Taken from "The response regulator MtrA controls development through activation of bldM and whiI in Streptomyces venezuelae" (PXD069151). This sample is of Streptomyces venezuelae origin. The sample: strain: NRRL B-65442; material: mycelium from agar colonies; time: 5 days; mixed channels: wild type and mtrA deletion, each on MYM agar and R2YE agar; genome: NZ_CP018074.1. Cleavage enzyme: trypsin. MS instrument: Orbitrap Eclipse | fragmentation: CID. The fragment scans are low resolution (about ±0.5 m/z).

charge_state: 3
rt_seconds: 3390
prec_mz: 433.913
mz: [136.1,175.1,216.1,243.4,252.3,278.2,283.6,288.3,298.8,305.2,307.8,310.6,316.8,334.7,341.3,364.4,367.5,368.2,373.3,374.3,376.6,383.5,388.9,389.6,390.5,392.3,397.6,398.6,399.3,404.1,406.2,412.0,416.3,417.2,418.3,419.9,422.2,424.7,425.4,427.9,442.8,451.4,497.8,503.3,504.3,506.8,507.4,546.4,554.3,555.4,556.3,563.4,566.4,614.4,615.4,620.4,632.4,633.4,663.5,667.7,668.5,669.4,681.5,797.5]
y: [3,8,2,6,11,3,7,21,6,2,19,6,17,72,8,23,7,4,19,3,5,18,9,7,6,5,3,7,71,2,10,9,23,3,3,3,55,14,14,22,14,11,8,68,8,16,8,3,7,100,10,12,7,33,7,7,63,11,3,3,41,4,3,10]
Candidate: [TMTpro]-SYLESQLR - near certain
Modifications: a TMTpro tag on the N-terminus; Elemental formula: C51[13C]7H95N13[15N]2O18; Monoisotopic mass: 1298.7155 Da; Cleavages seen: 7 of 7; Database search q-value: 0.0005; Observed mass: 1298.717 Da
Peak annotations:
imm. Y: 136.1
y1+: 175.1
y4++: 252.3
y2+: 288.3
y5-H2O++: 307.8
y5++: 316.8
b3++: 334.7
a1+ or y6-H2O++: 364.4
y6++: 373.3
b1+: 392.3
b4++: 399.3
y3+: 416.3
y3+ iso1: 417.2
parent-H2O+++: 427.9
b5++: 442.8
y4+: 503.3
y4+ iso1: 504.3
b6++: 506.8
b2+: 555.4
b2+ iso1: 556.3
b7++: 563.4
y5+: 632.4
y5+ iso1: 633.4
b3+: 668.5
b3+ iso1: 669.4
b4+: 797.5